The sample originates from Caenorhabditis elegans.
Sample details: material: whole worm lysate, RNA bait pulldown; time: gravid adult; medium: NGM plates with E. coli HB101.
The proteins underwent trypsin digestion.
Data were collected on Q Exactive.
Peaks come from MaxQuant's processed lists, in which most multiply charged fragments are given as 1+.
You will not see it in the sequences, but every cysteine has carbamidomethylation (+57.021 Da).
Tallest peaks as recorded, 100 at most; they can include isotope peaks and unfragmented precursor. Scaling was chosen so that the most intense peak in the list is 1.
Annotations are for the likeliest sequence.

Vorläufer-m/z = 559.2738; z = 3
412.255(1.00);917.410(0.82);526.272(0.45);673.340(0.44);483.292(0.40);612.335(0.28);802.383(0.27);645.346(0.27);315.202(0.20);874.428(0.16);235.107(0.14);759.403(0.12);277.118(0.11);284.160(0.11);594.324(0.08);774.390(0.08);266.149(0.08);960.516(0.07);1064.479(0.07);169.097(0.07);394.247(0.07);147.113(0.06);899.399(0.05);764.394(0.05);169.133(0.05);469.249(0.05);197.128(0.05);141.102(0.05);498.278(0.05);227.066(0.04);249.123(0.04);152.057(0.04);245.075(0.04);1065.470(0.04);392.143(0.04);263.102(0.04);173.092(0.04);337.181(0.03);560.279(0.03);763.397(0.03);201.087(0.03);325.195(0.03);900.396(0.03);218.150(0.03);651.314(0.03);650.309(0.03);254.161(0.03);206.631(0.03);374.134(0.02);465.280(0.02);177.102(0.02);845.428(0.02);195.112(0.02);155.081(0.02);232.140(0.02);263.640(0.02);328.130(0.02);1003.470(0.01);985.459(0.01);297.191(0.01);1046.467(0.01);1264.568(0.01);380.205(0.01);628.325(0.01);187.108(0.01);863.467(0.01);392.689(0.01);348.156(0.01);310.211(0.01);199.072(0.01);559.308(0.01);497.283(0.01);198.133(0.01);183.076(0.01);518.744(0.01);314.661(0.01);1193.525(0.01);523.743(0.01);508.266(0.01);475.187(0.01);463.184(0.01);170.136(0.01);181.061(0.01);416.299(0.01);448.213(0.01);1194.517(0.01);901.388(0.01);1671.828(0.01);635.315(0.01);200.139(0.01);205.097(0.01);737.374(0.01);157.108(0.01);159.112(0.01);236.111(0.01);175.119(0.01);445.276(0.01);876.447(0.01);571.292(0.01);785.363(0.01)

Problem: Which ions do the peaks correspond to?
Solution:
141.102 int(PA-CO)
147.113 y1
169.097 int(PA)
173.092 int(EA-CO)
177.102 int(GF-CO)
183.076 int(EA-H2O)
195.112 int(PP)
200.139 y2-H2O
201.087 int(EA)
205.097 int(GF)
206.631 y4(2+)
218.150 y2
227.066 int(ED-H2O)
235.107 int(DF-CO)
236.111 int(DF-CO) M+1
245.075 int(ED)
249.123 int(FE-CO)
254.161 b2
263.102 int(DF)
263.640 b6(2+)
266.149 int(APP)
277.118 int(FE)
297.191 y3-H2O
315.202 y3
325.195 b3
348.156 int(FEA)
374.134 int(FED-H2O)
380.205 y7(2+)
392.143 int(FED)
392.689 b8-H2O(2+)
394.247 y4-H2O
412.255 y4
463.184 int(DFEA)
469.249 b5
483.292 y5
498.278 a6
508.266 b6-H2O
523.743 b10-H2O(2+)
526.272 b6
594.324 y6-H2O
612.335 y6
645.346 a7
673.340 b7
759.403 y7
774.390 a8
785.363 b8-NH3
802.383 b8
874.428 y8
899.399 b9-H2O
900.396 b9-H2O M+1
917.410 b9
985.459 y9-H2O
1003.470 y9
1046.467 b10-H2O
1064.479 b10
1193.525 b11
1264.568 b12

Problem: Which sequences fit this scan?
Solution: RPASGGFEDFEAPPAK
Confidence in the match: high

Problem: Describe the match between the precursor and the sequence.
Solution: The error is -0.4 ppm, given a calculated m/z of 559.2740.

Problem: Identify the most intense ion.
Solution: m/z 412.255 is identified as y4, representing the last 4 residues (PPAK), charge 1+.

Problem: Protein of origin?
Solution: DNA repair protein brc-2 (brc-2, G5EG86), residues 101 to 116.

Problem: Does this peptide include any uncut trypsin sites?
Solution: No missed sites.